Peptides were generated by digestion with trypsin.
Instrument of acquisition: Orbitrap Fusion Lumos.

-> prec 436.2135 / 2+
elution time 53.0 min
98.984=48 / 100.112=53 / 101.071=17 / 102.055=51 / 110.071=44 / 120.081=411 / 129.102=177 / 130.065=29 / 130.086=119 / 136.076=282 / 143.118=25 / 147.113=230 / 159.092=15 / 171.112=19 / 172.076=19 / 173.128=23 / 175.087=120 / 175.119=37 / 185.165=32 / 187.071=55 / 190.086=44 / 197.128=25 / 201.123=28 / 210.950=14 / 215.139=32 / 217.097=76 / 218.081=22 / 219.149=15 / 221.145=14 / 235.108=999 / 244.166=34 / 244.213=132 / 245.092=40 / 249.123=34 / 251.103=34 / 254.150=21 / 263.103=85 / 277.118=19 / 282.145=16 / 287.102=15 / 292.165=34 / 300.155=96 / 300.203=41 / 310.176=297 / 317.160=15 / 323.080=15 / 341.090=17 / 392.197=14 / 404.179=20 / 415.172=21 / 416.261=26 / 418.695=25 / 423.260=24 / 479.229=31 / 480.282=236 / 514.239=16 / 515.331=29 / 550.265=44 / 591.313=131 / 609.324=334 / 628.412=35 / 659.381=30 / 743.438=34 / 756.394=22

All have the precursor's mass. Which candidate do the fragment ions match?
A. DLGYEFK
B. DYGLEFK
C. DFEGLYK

The answer is C. For the b and y ions, the match counts are 2 for A, 2 for B and 7 for C.

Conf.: confident
Annotated peaks: 235.108 -> a2; 120.081 -> immonium F; 609.324 -> y5; 310.176 -> y2; 136.076 -> immonium Y; 480.282 -> y4; 147.113 -> y1; 129.102 -> y1-H2O; 591.313 -> y5-H2O; 130.086 -> y1-NH3; 300.155 -> internal EGL; 263.103 -> b2; 187.071 -> internal EG; 102.055 -> immonium E; 245.092 -> b2-H2O; 249.123 -> internal FE-CO; 292.165 -> y2-H2O; 143.118 -> internal GL-CO; 423.260 -> y3; 756.394 -> y6; 171.112 -> internal GL; 277.118 -> internal FE; 282.145 -> internal EGL-H2O